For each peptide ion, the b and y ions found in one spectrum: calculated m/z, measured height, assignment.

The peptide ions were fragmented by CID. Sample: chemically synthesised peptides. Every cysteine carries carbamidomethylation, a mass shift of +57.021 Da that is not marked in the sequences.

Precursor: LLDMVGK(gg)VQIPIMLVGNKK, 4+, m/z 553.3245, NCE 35
```text
> 227.1754 <40> [b2]
> 342.2024 <20> [b3]
> 446.2722 <10> [y4]
> 447.2758 <20> [y12^3]
> 500.3046 <70> [y9^2]
> 527.9885 <10> [y13^3]
> 545.3406 <20> [y5]
> 572.3112 <20> [b5]
> 580.0184 <40> [y15^3]
> 620.8759 <70> [y11^2]
> 623.6986 <100> [y16^3]
> 658.4246 <10> [y6]
> 662.0409 <999> [y17^3]
> 670.4102 <60> [y12^2]
> 699.7356 <80> [y18^3]
> 819.9898 <40> [y14^2]
> 869.5240 <20> [y15^2]
```

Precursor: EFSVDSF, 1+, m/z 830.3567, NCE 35
```text
> 253.1183 <31> [y2]
> 277.1183 <299> [b2]
> 364.1503 <268> [b3]
> 368.1452 <113> [y3]
> 463.2187 <196> [b4]
> 467.2137 <103> [y4]
> 554.2457 <546> [y5]
> 578.2457 <999> [b5]
> 665.2777 <865> [b6]
> 701.3141 <21> [y6]
```

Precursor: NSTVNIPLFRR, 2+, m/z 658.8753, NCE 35
```text
> 202.0822 <105> [b2]
> 303.1299 <105> [b3]
> 344.7163 <158> [y5^2]
> 401.2583 <210> [y6^2]
> 402.1983 <105> [b4]
> 458.2798 <158> [y7^2]
> 478.2885 <53> [y3]
> 507.8140 <368> [y8^2]
> 516.2413 <210> [b5]
> 558.3378 <315> [y9^2]
> 591.3726 <105> [y4]
> 601.8538 <315> [y10^2]
> 629.3253 <579> [b6]
> 688.4253 <999> [y5]
> 801.5094 <210> [y6]
> 839.4622 <53> [b8]
> 915.5523 <210> [y7]
> 1014.6207 <53> [y8]
> 1115.6683 <53> [y9]
> 1142.6317 <579> [b10]
```

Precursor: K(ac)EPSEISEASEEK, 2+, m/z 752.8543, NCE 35
```text
> 300.1554 <170> [b2]
> 492.2300 <30> [y4]
> 563.2672 <30> [y5]
> 603.2802 <170> [y11^2]
> 613.2828 <30> [b5]
> 692.3098 <20> [y6]
> 726.3668 <60> [b6]
> 779.3417 <110> [y7]
> 813.3989 <10> [b7]
> 892.4258 <70> [y8]
> 942.4415 <20> [b8]
> 1013.4786 <20> [b9]
> 1021.4684 <30> [y9]
> 1108.5005 <20> [y10]
> 1205.5532 <999> [y11]
> 1229.5532 <10> [b11]
> 1358.5958 <10> [b12]
```

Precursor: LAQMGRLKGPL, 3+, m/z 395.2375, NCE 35
```text
> 132.1019 <20> [y1]
> 185.1284 <160> [b2]
> 286.1761 <10> [y3]
> 313.1870 <20> [b3]
> 370.7425 <40> [y7^2]
> 385.7207 <50> [b7^2]
> 436.2628 <180> [y8^2]
> 478.2789 <20> [b9^2]
> 500.2920 <999> [y9^2]
> 501.2490 <480> [b5]
> 526.8053 <20> [b10^2]
> 527.3552 <90> [y5]
> 535.8106 <490> [y10^2]
> 657.3501 <10> [b6]
```